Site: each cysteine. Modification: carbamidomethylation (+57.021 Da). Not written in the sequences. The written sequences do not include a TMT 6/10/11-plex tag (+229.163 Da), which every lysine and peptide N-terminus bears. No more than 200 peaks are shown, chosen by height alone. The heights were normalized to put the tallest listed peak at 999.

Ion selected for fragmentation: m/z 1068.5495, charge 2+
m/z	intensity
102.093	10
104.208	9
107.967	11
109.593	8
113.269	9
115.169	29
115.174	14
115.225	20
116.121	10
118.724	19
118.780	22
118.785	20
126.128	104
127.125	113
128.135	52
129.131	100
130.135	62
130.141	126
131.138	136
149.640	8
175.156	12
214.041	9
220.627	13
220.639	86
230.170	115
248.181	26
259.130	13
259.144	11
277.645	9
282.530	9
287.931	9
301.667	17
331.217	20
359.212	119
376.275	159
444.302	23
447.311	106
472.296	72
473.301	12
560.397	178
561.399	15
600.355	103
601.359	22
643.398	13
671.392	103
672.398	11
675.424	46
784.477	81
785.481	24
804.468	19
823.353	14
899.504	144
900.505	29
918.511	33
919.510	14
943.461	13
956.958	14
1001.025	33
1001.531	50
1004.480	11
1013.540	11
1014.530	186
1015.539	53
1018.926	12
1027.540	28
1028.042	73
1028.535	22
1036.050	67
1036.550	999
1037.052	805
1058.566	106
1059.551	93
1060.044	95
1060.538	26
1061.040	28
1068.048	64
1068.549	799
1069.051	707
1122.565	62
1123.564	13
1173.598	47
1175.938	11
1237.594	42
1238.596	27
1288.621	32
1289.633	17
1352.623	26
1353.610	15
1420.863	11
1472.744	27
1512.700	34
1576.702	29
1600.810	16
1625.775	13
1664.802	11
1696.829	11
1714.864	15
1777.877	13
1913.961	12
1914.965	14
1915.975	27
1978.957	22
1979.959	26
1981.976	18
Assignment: ELQALDDGM[Oxidation]NEDIAK
Probability correct: 99%
Modified residues: oxidation on M9 | Formula: C84[13C]8H152N20[15N]2O33S | Calculated monoisotopic mass: 2135.0822 Da | Error: +1.1 ppm | Share of listed intensity explained: 87% | Cleavages seen: 13 of 14 | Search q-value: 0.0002 | From protein: NADH-quinone oxidoreductase (nuoG, A0ABX6NFY8) | Position in protein: 456-470 | Protein's organism: Oceanidesulfovibrio marinus | Precursor neutral mass: 2135.084 Da | Residues the ladder does not order: G8-M9
Peak labels: {"126.128": "reporter ion", "127.125": "reporter ion", "128.135": "reporter ion", "129.131": "reporter ion", "130.135": "reporter ion", "130.141": "reporter ion", "131.138": "reporter ion", "230.170": "whole tag", "331.217": "a1", "359.212": "b1", "376.275": "y1", "444.302": "a2", "447.311": "y2", "472.296": "b2", "473.301": "b2 iso1", "560.397": "y3", "561.399": "y3 iso1", "600.355": "b3", "601.359": "b3 iso1", "643.398": "a4", "671.392": "b4", "672.398": "b4 iso1", "675.424": "y4", "784.477": "b5", "785.481": "b5 iso1", "804.468": "y5", "899.504": "b6", "900.505": "b6 iso1", "918.511": "y6", "919.510": "y6 iso1", "1014.530": "b7", "1015.539": "b7 iso1", "1036.550": "prec-CH4SO++", "1037.052": "prec-CH4SO++ iso1", "1058.566": "y8-CH4SO", "1059.551": "prec-H2O++", "1060.044": "prec-H2O++ iso1", "1060.538": "prec-H2O++ iso2", "1061.040": "prec-H2O++ iso3", "1068.549": "prec++", "1069.051": "prec++ iso1", "1122.565": "y8", "1123.564": "y8 iso1", "1173.598": "y9-CH4SO", "1237.594": "y9", "1238.596": "y9 iso1", "1288.621": "y10-CH4SO", "1289.633": "y10-CH4SO iso1", "1352.623": "y10", "1472.744": "y12-CH4SO", "1512.700": "b12-CH4SO", "1576.702": "b12", "1600.810": "y13-CH4SO", "1664.802": "y13", "1696.829": "b14-CH4SO", "1777.877": "y14"}

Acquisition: This sample is of Oceanidesulfovibrio marinus origin. Sample details: run type: fraction series; strain: CS1; material: cells. Digestion protease: trypsin. The instrument in this experiment was Q Exactive Plus; ions were fragmented by HCD.